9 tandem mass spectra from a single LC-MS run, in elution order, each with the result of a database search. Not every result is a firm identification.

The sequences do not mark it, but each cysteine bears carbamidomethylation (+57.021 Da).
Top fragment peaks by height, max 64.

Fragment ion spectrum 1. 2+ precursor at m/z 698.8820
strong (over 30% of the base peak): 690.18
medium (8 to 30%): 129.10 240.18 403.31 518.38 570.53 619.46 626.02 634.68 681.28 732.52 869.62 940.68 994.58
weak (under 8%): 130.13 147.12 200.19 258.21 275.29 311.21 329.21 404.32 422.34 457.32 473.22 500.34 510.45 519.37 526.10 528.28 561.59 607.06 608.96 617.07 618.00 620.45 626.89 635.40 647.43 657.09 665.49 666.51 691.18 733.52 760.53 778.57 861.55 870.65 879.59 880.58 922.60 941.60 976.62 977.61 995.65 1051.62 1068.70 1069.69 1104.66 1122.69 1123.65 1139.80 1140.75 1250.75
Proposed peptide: EKAQAHLTN[Deamidated]GAKK (prob. 99%)
PTMs: deamidation on N9 | Monoisotopic mass: 1395.7470 Da | Error: +1.7 ppm | Bond coverage: 11 of 12 | Observed mass: 1395.749 Da
Marked peaks:
  147.12 y1
  240.18 b2-H2O
  258.21 b2
  275.29 y2
  311.21 b3-H2O
  329.21 b3
  403.31 y4
  404.32 y4 iso1
  457.32 b4
  510.45 b5-H2O
  518.38 y5
  519.37 y5 iso1
  528.28 b5
  570.53 y11 2+
  619.46 y6
  620.45 y6 iso1
  634.68 y12 2+
  647.43 b6-H2O
  665.49 b6
  690.18 prec-H2O 2+
  732.52 y7
  733.52 y7 iso1
  760.53 b7-H2O
  778.57 b7
  861.55 b8-H2O
  869.62 y8
  870.65 y8 iso1
  879.59 b8
  880.58 b8 iso1
  922.60 y9-H2O
  940.68 y9
  941.60 y9 iso1
  976.62 b9-H2O
  994.58 b9
  995.65 b9 iso1
  1068.70 y10
  1069.69 y10 iso1
  1104.66 b11-H2O
  1139.80 y11
  1140.75 y11 iso1

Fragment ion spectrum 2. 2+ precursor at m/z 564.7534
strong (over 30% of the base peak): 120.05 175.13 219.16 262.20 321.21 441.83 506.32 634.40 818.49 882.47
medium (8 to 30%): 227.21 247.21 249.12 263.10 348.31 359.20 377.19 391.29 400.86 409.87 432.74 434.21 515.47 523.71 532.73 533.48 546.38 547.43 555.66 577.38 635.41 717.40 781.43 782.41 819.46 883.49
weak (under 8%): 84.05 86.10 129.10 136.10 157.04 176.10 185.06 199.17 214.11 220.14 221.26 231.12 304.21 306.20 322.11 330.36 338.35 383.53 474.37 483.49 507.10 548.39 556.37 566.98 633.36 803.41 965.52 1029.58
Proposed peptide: VFTM[Oxidation]GAEN[Deamidated]SR (prob. 98%)
PTMs: oxidation on M4 and deamidation on N8 | Monoisotopic mass: 1127.4917 Da | Error: +0.5 ppm | Bond coverage: 9 of 9 | Observed mass: 1127.492 Da
Marked peaks:
  120.05 F immonium
  175.13 y1
  219.16 a2
  247.21 b2
  262.20 y2
  330.36 b3-H2O
  348.31 b3
  359.20 y3-H2O
  377.19 y3
  391.29 y7 2+
  432.74 y8-H2O 2+
  441.83 y8 2+
  506.32 y4
  515.47 y9 2+
  555.66 prec-H2O 2+
  577.38 y5
  634.40 y6
  635.41 y6 iso1
  781.43 y7
  782.41 y7 iso1
  882.47 y8
  883.49 y8 iso1
  1029.58 y9

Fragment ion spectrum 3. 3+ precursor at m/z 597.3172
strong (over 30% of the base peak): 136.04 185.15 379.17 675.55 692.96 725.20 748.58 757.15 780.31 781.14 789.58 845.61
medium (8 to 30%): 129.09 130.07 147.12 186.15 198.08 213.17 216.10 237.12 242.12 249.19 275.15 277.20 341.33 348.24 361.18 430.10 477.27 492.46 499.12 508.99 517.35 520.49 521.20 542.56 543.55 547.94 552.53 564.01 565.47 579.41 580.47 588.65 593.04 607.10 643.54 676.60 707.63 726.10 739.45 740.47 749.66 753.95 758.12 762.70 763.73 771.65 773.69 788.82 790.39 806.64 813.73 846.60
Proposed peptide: VIQVHEYM[Oxidation]KQELQK as its M+1 isotope (prob. 99%)
PTMs: oxidation on M8 | Monoisotopic mass: 1787.9240 Da | Bond coverage: 9 of 13 | Observed mass: 1788.930 Da (M+1 peak)
Marked peaks:
  136.04 Y immonium
  147.12 y1
  185.15 a2
  213.17 b2
  275.15 y2
  341.33 b3
  508.99 b8 2+
  517.35 y4
  607.10 y9 2+
  675.55 y10 2+
  725.20 y11 2+
  788.82 y12 2+
  845.61 y13 2+

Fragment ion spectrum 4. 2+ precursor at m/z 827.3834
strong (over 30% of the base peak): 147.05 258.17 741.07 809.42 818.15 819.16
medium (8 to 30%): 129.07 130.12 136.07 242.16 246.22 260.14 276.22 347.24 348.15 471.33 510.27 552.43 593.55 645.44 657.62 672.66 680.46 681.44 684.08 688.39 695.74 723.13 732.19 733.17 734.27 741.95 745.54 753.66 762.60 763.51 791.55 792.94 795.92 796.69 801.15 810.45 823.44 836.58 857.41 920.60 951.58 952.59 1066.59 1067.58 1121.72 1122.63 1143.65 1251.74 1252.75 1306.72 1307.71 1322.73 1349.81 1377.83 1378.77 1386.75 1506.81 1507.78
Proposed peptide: GDNNSVDDRGLYAEK as its M+1 isotope (prob. 99%)
PTMs: none | Monoisotopic mass: 1651.7438 Da | Bond coverage: 11 of 14 | Observed mass: 1652.752 Da (M+1 peak)
Marked peaks:
  136.07 Y immonium
  147.05 y1
  258.17 y2-H2O
  276.22 y2
  347.24 y3
  510.27 y4
  680.46 y6
  684.08 y12 2+
  741.07 y13 2+
  818.15 prec-H2O 2+
  836.58 y7
  951.58 y8
  952.59 y8 iso1
  1066.59 y9
  1067.58 y9 iso1
  1143.65 b11
  1252.75 y11
  1306.72 b12
  1506.81 b14

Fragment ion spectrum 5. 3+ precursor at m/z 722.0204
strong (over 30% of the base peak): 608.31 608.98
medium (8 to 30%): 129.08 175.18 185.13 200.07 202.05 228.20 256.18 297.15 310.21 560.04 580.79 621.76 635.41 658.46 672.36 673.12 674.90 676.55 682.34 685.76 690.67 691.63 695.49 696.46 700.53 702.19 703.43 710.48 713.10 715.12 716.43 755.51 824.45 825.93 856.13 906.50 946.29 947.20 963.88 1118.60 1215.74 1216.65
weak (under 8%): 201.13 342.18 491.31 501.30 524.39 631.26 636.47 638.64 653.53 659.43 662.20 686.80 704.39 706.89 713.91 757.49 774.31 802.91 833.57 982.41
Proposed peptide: NSAPGAAVQIEETAEPQSHAR as its M+1 isotope (prob. 55%)
Observed mass: 2163.039 Da (M+1 peak)
Marked peaks:
  175.18 y1
  185.13 b2-NH3
  202.05 b2
  228.20 y2-H2O
  256.18 b3-NH3
  342.18 a4
  631.26 y18 3+
  695.49 y6
  696.46 y6 iso1
  774.31 b16-H2O 2+
  824.45 y7
  833.57 y15 2+
  946.29 y18 2+

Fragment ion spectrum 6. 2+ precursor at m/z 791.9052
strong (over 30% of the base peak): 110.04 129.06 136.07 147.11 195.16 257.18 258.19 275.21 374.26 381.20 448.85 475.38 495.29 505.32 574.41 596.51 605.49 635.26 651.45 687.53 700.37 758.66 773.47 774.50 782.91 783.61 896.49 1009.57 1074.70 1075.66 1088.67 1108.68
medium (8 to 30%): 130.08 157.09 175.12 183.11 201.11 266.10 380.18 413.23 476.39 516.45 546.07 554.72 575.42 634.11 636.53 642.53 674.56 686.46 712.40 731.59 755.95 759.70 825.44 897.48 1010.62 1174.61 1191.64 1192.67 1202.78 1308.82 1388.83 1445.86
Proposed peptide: HGANN[Deamidated]GCIALVTVQK (prob. 75%); else HGAN[Deamidated]NGCIALVTVQK (prob. 25%)
Positional isomers that this scan does not fully resolve.
Observed mass: 1581.796 Da
Marked peaks, assuming the first:
  147.11 y1
  195.16 b2
  257.18 y2-H2O
  266.10 b3
  275.21 y2
  374.26 y3
  380.18 b4
  413.23 b8 2+
  448.85 b9 2+
  475.38 y4
  476.39 y4 iso1
  495.29 b5
  505.32 b10 2+
  516.45 y9 2+
  574.41 y5
  605.49 b12 2+
  687.53 y6
  712.40 b7
  758.66 y7
  759.70 y7 iso1
  782.91 prec-H2O 2+
  825.44 b8
  896.49 b9
  897.48 b9 iso1
  1009.57 b10
  1010.62 b10 iso1
  1088.67 y10
  1108.68 b11
  1191.64 b12-H2O
  1308.82 b13
  1388.83 y13
  1445.86 y14

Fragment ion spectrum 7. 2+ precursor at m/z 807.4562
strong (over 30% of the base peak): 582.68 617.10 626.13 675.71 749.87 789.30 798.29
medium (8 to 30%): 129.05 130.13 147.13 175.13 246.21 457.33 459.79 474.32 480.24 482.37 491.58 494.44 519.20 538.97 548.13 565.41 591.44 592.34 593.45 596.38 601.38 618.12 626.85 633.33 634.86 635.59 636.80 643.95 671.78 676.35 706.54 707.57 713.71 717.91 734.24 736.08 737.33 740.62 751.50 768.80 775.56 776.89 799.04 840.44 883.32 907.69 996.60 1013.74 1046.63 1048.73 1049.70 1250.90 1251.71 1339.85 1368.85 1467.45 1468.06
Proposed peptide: DRHALLTSSLSSVVK as its M+1 isotope (prob. 99%)
PTMs: none | Monoisotopic mass: 1611.8944 Da | Bond coverage: 9 of 14 | Observed mass: 1612.898 Da (M+1 peak)
Marked peaks:
  129.05 y1-H2O
  130.13 y1-NH3
  147.13 y1
  246.21 y2
  480.24 b4
  519.20 y5
  565.41 a5
  591.44 b11 2+
  593.45 b5
  634.86 b12 2+
  706.54 b6
  749.87 y14 2+
  798.29 prec-H2O 2+
  1251.71 b12-NH3

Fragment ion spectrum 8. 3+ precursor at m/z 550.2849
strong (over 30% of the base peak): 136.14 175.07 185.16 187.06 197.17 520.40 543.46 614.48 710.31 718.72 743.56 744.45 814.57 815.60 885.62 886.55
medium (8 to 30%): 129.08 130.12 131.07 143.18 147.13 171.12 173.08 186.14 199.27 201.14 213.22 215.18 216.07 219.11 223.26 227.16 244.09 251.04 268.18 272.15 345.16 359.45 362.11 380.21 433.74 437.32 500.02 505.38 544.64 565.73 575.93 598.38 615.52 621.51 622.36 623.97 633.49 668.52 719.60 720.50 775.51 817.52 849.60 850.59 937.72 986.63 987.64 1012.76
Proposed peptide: VLTAN[Deamidated]HTFMLGTQSK (prob. 90%)
PTMs: deamidation on N5 | Monoisotopic mass: 1647.8290 Da | Error: +2.3 ppm | Bond coverage: 8 of 14 | Observed mass: 1647.833 Da
Marked peaks:
  129.08 y1-H2O
  147.13 y1
  185.16 a2
  213.22 b2
  345.16 y3-NH3
  362.11 y3
  520.40 y5
  633.49 y6
  668.52 y12 2+
  718.72 y13 2+
  775.51 y14 2+
  885.62 b8
  886.55 b8 iso1

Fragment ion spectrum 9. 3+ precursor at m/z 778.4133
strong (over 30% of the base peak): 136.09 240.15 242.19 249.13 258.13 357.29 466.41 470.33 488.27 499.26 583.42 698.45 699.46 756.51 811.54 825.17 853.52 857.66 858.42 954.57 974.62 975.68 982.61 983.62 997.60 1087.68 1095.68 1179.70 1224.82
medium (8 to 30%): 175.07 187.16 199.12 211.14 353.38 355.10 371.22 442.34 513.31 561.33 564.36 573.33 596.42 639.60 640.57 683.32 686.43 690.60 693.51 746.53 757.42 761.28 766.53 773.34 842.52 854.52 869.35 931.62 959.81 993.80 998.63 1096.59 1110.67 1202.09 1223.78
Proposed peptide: KN[Deamidated]AALEQLQLQLEYETAELK (prob. 90%); else KNAALEQ[Deamidated]LQLQLEYETAELK (prob. 5%)
Positional isomers that this scan does not fully resolve.
PTMs: deamidation on N2 | Monoisotopic mass: 2332.2162 Da | Error: +0.8 ppm | Bond coverage: 9 of 19 | Observed mass: 2332.218 Da
Marked peaks, assuming the first:
  136.09 Y immonium
  242.19 y2-H2O
  442.34 y4-H2O
  499.26 b5 or b9 2+
  561.33 y5
  690.60 y6
  756.51 b7
  853.52 y7
  854.52 y7 iso1
  974.62 y16 2+
  982.61 y8
  983.62 y8 iso1
  997.60 b9
  998.63 b9 iso1
  1095.68 y9
  1096.59 y9 iso1
  1110.67 b10
  1223.78 y10

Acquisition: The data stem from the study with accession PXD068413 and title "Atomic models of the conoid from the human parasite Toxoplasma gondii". Derived from Toxoplasma gondii. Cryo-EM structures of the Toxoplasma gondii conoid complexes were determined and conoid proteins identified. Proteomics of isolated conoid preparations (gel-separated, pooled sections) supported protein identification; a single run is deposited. Enzyme used for proteolysis: trypsin. Run on Orbitrap Eclipse. Fragment m/z values are accurate only to about 0.5.